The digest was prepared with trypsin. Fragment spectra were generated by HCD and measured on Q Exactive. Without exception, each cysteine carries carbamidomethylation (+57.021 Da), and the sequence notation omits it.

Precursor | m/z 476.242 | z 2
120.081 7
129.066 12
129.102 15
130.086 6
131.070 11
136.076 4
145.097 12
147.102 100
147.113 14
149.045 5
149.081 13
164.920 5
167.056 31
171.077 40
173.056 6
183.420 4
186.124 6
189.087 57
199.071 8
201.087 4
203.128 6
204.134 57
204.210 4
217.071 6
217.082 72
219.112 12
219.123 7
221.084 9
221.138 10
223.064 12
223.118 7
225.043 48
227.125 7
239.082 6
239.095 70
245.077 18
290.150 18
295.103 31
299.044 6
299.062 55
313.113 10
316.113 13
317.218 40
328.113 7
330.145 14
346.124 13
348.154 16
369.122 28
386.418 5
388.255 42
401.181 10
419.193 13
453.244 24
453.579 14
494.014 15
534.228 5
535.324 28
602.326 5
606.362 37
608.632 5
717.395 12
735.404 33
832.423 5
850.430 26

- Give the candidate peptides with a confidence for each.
  TDEAFALGK
Reliability: 99%

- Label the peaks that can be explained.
  147.113 y1, 204.134 y2, 317.218 y3, 388.255 y4, 535.324 y5, 606.362 y6, 735.404 y7, 850.430 y8, 217.082 b2, 346.124 b3, 129.102 y1-H2O, 130.086 y1-NH3, 186.124 y2-H2O, 717.395 y7-H2O, 832.423 y8-H2O, 199.071 b2-H2O, 328.113 b3-H2O, 189.087 a2, 290.150 int(AFA), 316.113 int(DEA), 330.145 int(EAF-H2O), 348.154 int(EAF), 419.193 int(EAFA), 120.081 immonium F